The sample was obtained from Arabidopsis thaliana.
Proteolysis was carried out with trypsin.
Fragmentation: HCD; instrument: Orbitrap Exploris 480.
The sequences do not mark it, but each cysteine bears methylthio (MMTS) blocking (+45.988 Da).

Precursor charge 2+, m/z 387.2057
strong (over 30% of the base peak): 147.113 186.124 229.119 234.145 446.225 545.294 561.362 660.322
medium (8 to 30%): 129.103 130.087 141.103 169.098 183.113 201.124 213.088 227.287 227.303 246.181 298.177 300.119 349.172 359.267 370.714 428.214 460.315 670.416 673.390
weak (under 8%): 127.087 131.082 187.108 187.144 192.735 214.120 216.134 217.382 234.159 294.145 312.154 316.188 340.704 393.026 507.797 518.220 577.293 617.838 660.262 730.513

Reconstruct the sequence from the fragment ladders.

Precursor record: m/z 387.2057 | charge 2+ | neutral mass 772.397 Da.

y series, C-terminal end first, starting from the mass of water plus a proton (19.018):
y1 147.113: +128.095 = K
y2 234.145: +87.032 = S
y3 349.172: +115.027 = D
y4 446.225: +97.053 = P
y5 545.294: +99.069 = V
y6 660.322: +115.028 = D
Gap between the last y ion and the whole peptide (MH+): 113.08 = L/I

The match is LDVPDSK (calculated mass 772.397 Da). Telling L from I takes more than these masses.

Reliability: 0.99
Explained peaks:
446.225 y4
234.145 y2
229.119 b2
147.113 y1
545.294 y5
660.322 y6
201.124 a2
130.087 y1-NH3
129.103 y1-H2O
213.088 internal-PD
428.214 y4-H2O
349.172 y3
300.119 internal-PDS
312.154 internal-DVP
216.134 y2-H2O